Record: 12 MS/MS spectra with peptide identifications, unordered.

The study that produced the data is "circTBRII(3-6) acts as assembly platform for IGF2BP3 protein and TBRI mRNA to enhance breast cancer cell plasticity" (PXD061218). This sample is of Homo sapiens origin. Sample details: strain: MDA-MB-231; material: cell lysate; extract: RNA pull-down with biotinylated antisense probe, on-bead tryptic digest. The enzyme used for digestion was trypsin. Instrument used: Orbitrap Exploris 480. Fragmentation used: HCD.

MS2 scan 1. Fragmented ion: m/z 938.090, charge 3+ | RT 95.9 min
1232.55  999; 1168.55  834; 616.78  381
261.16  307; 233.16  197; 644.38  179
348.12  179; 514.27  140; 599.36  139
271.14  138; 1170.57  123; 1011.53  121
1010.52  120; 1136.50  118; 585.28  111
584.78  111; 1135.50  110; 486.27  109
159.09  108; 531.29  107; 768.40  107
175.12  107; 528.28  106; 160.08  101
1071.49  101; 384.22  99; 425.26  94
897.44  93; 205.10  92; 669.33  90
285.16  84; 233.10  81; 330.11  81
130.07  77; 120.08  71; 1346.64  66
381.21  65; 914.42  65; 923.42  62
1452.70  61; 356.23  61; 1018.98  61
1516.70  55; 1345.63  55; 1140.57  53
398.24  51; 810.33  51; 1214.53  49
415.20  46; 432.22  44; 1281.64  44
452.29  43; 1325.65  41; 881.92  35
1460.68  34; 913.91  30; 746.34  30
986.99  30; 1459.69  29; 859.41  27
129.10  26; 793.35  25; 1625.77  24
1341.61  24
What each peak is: {"y(1)": 175.12, "y(3)": 425.26, "y(5)": 669.33, "y(6)": 768.40, "y(7)": 897.44, "y(8)": 1010.52, "y(10)": 1325.65, "b(2)": 233.10, "b(3)": 348.12, "b(3)-18": 330.11, "a(2)": 205.10, "immonium W": 159.09, "y(8) M+1": 1011.53}
Proposed peptide: MTDLSDNPIHESM[Oxidation]WELEVEDLHR
Confidence: probable

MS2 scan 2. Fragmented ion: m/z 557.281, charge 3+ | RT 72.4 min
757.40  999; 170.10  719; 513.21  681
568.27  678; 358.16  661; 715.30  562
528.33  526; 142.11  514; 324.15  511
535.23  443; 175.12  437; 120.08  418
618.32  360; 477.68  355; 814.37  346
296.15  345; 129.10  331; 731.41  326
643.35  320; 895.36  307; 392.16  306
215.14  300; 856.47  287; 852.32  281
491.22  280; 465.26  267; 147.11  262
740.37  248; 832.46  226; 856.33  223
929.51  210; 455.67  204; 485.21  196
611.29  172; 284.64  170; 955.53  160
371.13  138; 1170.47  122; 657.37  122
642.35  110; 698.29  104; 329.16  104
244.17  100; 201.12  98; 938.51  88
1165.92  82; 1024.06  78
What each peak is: {"y(1)": 147.11, "y(2)": 244.17, "y(5)": 528.33, "y(6)": 643.35, "y(7)": 757.40, "y(8)": 856.47, "y(9)": 955.53, "b(2)": 324.15, "b(4)": 568.27, "b(4)(2+)": 284.64, "b(5)": 715.30, "b(5)(2+)": 358.16, "b(6)": 814.37, "y(1)-18": 129.10, "y(7)-17": 740.37, "y(9)-17": 938.51, "a(2)": 296.15, "PFM[Oxidation] internal": 392.16, "immonium F": 120.08}
Proposed peptide: HWPFM[Oxidation]VVNDAGRPK
Confidence: secure

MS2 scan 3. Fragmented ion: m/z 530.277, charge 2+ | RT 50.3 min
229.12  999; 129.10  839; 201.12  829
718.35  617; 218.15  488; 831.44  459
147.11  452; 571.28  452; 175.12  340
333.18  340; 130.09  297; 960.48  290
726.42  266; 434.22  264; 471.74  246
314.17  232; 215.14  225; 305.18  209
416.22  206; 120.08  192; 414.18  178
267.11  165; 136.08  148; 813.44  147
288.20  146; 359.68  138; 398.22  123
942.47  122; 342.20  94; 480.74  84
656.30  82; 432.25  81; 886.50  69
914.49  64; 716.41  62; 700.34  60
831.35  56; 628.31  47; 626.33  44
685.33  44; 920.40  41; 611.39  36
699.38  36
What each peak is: {"y(1)": 147.11, "y(3)": 305.18, "y(4)": 434.22, "y(5)": 571.28, "y(6)": 718.35, "y(6)(2+)": 359.68, "y(7)": 831.44, "y(7)(2+)": 416.22, "y(8)": 960.48, "y(8)(2+)": 480.74, "b(2)": 229.12, "b(3)": 342.20, "b(5)": 626.33, "y(1)-18": 129.10, "y(1)-17": 130.09, "y(6)-18": 700.34, "y(8)-18": 942.47, "y(8)-18(2+)": 471.74, "a(2)": 201.12, "HE internal": 267.11, "IFH internal": 398.22, "FHE internal": 414.18, "immonium F": 120.08}
Proposed peptide: VEIFHETGK
Confidence: secure

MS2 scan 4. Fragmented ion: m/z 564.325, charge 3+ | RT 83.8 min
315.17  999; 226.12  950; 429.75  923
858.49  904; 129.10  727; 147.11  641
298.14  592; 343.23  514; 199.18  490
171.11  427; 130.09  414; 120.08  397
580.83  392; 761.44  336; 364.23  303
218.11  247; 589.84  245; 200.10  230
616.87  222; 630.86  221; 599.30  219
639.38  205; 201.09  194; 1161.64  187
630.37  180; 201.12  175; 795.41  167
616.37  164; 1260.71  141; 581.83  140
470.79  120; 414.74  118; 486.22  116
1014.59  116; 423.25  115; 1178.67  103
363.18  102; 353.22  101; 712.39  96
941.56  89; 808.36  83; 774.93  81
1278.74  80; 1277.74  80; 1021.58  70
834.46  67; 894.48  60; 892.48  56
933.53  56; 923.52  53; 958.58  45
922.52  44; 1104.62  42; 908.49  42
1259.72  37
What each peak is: {"y(2)": 218.11, "y(3)": 315.17, "b(7)(2+)": 423.25, "b(8)": 958.58, "b(10)": 1178.67, "b(10)(2+)": 589.84, "b(11)": 1277.74, "b(11)(2+)": 639.38, "y(2)-18": 200.10, "y(2)-17": 201.09, "y(3)-17": 298.14, "b(2)-18(2+)": 120.08, "b(3)-17": 353.22, "b(7)-17(2+)": 414.74, "b(8)-17": 941.56, "b(8)-18(2+)": 470.79, "b(9)-17": 1104.62, "b(10)-17": 1161.64, "b(10)-18(2+)": 580.83, "b(11)-18": 1259.72, "b(11)-17": 1260.71, "b(11)-18(2+)": 630.37, "b(11)-17(2+)": 630.86, "PHQ internal": 363.18, "b(11) M+1": 1278.74}
Proposed peptide: QKLLPHQLYGVVPQA
Confidence: probable

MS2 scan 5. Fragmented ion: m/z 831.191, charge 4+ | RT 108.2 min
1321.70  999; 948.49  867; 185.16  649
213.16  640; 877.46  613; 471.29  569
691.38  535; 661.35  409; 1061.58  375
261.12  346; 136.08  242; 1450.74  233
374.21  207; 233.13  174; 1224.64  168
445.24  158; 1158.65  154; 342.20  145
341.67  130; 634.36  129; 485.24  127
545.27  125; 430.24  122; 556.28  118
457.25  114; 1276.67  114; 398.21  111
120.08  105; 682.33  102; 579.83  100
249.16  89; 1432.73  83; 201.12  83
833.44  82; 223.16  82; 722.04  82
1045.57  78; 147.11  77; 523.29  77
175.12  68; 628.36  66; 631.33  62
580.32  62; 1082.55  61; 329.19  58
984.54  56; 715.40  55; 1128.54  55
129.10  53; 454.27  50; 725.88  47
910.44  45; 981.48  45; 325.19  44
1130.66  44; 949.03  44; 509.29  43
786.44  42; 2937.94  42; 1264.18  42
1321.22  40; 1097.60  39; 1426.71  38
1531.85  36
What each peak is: {"y(1)": 175.12, "y(3)": 329.19, "y(4)": 430.24, "y(5)": 545.27, "y(6)": 682.33, "y(6)(2+)": 341.67, "y(7)(2+)": 398.21, "y(8)": 910.44, "y(9)": 981.48, "y(10)": 1128.54, "y(13)": 1426.71, "y(19)(2+)": 1082.55, "y(19)(3+)": 722.04, "b(8)": 1045.57, "b(8)(2+)": 523.29, "b(9)": 1158.65, "b(9)(2+)": 579.83, "b(10)(2+)": 628.36, "b(12)": 1531.85, "b(18)(2+)": 1097.60, "b(21)(2+)": 1264.18, "a(9)": 1130.66, "immonium F": 120.08, "immonium Y": 136.08}
Proposed peptide: LKEREEFLIPIYHQVAVQFADLHDTPGR
Confidence: secure

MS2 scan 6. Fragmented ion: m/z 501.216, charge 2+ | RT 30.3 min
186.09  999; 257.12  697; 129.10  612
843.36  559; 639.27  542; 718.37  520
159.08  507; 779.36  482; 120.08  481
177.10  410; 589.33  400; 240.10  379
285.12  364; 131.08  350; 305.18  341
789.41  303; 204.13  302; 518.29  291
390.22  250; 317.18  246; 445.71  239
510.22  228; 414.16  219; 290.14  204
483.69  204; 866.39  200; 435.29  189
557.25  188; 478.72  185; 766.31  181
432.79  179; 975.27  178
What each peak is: {"y(4)": 510.22, "y(5)": 639.27, "y(7)": 843.36, "b(2)": 159.08, "y(1)-18": 129.10, "y(3)-64": 317.18, "y(7)-64": 779.36, "y(8)-64": 866.39, "a(2)": 131.08, "immonium F": 120.08}
Proposed peptide: ASGFEESM[Oxidation]K
Confidence: probable

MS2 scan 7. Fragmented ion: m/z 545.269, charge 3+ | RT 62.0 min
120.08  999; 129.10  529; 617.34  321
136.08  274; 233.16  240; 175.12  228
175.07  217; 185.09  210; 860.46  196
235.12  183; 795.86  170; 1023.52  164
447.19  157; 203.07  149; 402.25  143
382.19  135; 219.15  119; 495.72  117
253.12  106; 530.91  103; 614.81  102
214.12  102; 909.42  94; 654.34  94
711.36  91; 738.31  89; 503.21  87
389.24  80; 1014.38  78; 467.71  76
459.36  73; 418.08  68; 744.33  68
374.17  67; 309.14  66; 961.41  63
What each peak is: {"y(1)": 175.12, "y(3)": 402.25, "y(5)": 617.34, "y(8)": 860.46, "y(9)": 1023.52, "b(2)": 203.07, "a(2)": 175.07, "immonium Y": 136.08}
Proposed peptide: DSLASHYSGVSQNIR
Confidence: probable

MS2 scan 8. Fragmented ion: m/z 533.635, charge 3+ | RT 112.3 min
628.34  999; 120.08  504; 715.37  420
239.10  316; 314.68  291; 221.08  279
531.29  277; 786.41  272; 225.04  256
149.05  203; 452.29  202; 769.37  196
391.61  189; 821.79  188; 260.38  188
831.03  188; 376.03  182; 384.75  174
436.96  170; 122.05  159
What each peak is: {"y(4)": 531.29, "y(5)": 628.34, "y(5)(2+)": 314.68, "y(6)": 715.37, "y(7)": 786.41, "b(5)": 452.29, "y(7)-17": 769.37, "immonium F": 120.08}
Proposed peptide: IGPLAFLTASPEQVR
Confidence: probable

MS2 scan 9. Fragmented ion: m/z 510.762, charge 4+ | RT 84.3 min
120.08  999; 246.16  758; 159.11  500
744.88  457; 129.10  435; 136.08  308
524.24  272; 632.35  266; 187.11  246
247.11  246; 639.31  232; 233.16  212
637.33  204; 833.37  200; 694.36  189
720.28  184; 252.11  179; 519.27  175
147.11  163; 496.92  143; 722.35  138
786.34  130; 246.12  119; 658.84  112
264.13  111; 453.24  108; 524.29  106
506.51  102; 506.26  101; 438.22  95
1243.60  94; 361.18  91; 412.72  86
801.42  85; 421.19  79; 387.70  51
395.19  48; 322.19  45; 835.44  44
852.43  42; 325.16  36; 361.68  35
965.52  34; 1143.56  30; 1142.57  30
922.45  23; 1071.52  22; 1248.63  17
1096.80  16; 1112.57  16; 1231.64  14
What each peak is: {"y(2)": 246.16, "y(3)": 361.18, "y(4)": 524.24, "y(5)": 637.33, "y(6)(2+)": 387.70, "y(7)(2+)": 438.22, "y(11)(2+)": 658.84, "y(12)(2+)": 694.36, "y(13)(2+)": 744.88, "y(13)(3+)": 496.92, "y(14)(2+)": 801.42, "b(3)-18": 421.19, "b(11)-18": 1248.63, "a(2)": 264.13, "parent-17(4+)": 506.51, "immonium F": 120.08, "immonium Y": 136.08}
Proposed peptide: QYFITAGLRDTHIYDAR
Confidence: secure

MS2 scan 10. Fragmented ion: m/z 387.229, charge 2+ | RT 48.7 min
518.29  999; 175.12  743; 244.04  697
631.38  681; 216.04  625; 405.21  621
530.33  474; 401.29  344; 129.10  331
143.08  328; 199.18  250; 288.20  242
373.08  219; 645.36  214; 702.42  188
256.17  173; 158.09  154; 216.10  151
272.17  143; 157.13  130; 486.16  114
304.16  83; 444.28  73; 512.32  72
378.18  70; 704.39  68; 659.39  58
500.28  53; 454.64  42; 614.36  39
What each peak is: {"y(1)": 175.12, "y(2)": 304.16, "y(3)": 405.21, "y(4)": 518.29, "y(5)": 631.38, "y(6)": 702.42, "b(2)": 143.08, "b(3)": 256.17, "y(1)-17": 158.09, "y(4)-18": 500.28, "y(5)-17": 614.36}
Proposed peptide: AALLTER
Confidence: secure

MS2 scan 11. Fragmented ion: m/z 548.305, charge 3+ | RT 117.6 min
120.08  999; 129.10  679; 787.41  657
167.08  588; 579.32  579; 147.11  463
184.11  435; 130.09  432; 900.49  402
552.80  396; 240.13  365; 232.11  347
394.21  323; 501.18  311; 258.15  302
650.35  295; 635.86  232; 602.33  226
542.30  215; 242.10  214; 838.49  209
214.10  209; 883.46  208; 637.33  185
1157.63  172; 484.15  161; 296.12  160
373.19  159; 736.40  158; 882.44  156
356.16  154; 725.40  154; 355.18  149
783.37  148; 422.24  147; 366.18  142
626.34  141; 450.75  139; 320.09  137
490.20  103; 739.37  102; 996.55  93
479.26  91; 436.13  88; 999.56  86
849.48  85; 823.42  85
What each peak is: {"y(1)": 147.11, "y(3)": 422.24, "y(5)": 650.35, "y(6)": 787.41, "y(6)(2+)": 394.21, "y(7)": 900.49, "y(7)(2+)": 450.75, "y(8)": 999.56, "y(10)": 1157.63, "y(10)(2+)": 579.32, "y(11)(2+)": 635.86, "b(3)": 373.19, "y(1)-18": 129.10, "y(1)-17": 130.09, "y(2)-17": 258.15, "y(7)-17": 883.46, "b(2)-18": 242.10, "b(3)-18": 355.18, "b(3)-17": 356.16, "b(6)-18": 626.34, "b(7)-18": 725.40, "b(8)-18": 838.49, "b(10)-18(2+)": 552.80, "b(11)-18(2+)": 602.33, "a(2)": 232.11, "parent-18(3+)": 542.30, "HEV internal": 366.18, "VLHE internal": 479.26, "immonium F": 120.08}
Proposed peptide: QMLIGTVLHEVFQK
Confidence: secure

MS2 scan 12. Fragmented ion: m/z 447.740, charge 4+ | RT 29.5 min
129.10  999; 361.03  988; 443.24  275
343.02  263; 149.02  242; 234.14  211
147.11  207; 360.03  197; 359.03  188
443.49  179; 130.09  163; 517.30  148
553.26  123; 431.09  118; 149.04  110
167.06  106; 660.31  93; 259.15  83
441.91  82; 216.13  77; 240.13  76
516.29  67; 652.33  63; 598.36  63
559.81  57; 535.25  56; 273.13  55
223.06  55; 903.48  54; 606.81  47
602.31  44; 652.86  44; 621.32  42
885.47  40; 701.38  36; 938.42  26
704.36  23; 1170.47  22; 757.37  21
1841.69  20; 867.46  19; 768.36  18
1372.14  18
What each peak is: {"y(1)": 147.11, "y(2)": 234.14, "y(5)": 517.30, "y(5)(2+)": 259.15, "y(8)": 903.48, "y(9)(2+)": 516.29, "y(10)(2+)": 559.81, "y(12)(2+)": 652.86, "y(13)(2+)": 701.38, "b(7)": 757.37, "b(8)": 885.47, "b(8)(2+)": 443.24, "y(1)-18": 129.10, "y(1)-17": 130.09, "y(2)-18": 216.13, "b(5)-18": 553.26, "b(6)-18": 652.33, "b(8)-18": 867.46, "parent-17(4+)": 443.49}
Proposed peptide: EEKPSVSKEEKPSVSK
Confidence: secure